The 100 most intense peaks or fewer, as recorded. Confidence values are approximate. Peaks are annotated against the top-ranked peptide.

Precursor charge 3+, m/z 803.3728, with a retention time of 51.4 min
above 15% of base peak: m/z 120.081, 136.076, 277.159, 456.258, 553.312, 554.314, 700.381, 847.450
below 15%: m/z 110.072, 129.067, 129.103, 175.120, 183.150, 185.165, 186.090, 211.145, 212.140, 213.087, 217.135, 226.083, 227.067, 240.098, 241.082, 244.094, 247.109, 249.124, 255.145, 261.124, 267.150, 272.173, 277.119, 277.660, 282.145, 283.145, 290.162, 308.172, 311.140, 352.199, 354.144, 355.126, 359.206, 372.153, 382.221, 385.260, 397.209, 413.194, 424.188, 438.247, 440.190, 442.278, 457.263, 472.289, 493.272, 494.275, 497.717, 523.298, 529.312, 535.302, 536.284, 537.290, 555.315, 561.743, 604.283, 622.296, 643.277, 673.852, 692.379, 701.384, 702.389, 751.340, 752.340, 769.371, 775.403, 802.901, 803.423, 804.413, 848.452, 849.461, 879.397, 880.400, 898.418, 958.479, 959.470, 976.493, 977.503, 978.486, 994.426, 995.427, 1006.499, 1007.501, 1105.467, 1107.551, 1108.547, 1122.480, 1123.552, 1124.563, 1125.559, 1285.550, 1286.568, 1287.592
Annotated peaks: 175.120: y1, 272.173: y2, 359.206: y3, 456.258: y4, 553.312: y5, 277.159: y5++, 700.381: y6, 847.450: y7, 976.493: y8, 1123.552: y9, 308.172: b3, 622.296: b6, 751.340: b7, 879.397: b8, 994.426: b9, 497.717: b9++, 1122.480: b10, 561.743: b10++, 1285.550: b11, 643.277: b11++, 255.145: y2-NH3, 438.247: y4-H2O, 535.302: y5-H2O, 536.284: y5-NH3, 958.479: y8-H2O, 959.470: y8-NH3, 290.162: b3-H2O, 604.283: b6-H2O, 1105.467: b10-NH3, 244.094: internal QD, 249.124: internal FE-CO, 277.119: internal FE, 282.145: internal PPS, 283.145: internal YF-CO, 311.140: internal YF, 372.153: internal QDQ, 424.188: internal FEF, 110.072: Imm-H, 120.081: Imm-F, 136.076: Imm-Y, 277.660: y5++ 13C, 457.263: y4 13C, 537.290: y5-NH3 13C, 554.314: y5 13C, 555.315: y5 13C2, 701.384: y6 13C, 702.389: y6 13C2, 752.340: b7 13C, 848.452: y7 13C, 849.461: y7 13C2, 880.400: b8 13C, 977.503: y8 13C, 995.427: b9 13C, 1124.563: y9 13C, 1125.559: y9 13C2
Interpretation: GLHGQEEQDQYFEFFPPSPR, probability 99%
PTMs: none
Chemical formula: C110H150N28O34
Matched intensity: 80%
Bond coverage: 15 of 19
Source protein: Beta-1,4-glucuronyltransferase 1 (B4GAT1, O43505)
Residues: 35-54
Protein's organism: Homo sapiens
Neutral mass: 2407.097 Da

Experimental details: Species sampled: Homo sapiens. The fragments were produced by HCD.